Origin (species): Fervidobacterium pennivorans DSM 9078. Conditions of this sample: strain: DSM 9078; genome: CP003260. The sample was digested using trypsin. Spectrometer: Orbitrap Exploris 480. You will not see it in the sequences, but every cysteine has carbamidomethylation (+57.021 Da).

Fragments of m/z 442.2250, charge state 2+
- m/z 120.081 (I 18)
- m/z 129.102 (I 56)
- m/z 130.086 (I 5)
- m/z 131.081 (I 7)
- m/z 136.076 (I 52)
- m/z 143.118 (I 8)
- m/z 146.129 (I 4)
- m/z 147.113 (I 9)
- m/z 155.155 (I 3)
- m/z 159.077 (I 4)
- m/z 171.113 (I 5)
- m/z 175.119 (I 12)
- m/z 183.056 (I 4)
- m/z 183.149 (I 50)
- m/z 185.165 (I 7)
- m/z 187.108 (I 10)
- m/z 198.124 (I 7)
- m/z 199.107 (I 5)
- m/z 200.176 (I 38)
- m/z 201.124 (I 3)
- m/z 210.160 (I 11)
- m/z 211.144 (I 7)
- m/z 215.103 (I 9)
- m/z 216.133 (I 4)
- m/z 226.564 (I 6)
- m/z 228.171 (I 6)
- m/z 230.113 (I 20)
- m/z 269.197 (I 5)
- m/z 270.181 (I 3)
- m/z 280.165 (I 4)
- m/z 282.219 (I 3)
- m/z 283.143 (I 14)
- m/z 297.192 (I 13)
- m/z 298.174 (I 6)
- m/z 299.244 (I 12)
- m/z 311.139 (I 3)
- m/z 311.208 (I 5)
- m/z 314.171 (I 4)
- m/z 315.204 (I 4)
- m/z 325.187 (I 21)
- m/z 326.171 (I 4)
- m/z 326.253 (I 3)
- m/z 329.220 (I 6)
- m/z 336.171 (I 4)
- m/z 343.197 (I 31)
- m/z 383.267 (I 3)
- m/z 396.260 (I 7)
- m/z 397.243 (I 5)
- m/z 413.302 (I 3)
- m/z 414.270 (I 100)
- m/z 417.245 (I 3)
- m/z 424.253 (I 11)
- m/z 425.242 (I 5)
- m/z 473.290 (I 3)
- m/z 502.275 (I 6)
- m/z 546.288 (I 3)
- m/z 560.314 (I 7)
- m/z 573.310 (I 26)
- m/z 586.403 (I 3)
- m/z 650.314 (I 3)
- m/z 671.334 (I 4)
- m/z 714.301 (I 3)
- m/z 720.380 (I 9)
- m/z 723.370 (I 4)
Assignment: YFAAQQR, 0.95
Modified residues: none
Calculated mass: 882.4348 Da
Precursor mass error: +0.7 ppm
Backbone bonds with an ion: 4 of 6
Organism: Fervidobacterium pennivorans
Identified fragments:
- 120.081: imm. F
- 136.076: imm. Y
- 175.119: y1
- 283.143: a2
- 311.139: b2
- 502.275: y4
- 573.310: y5
- 720.380: y6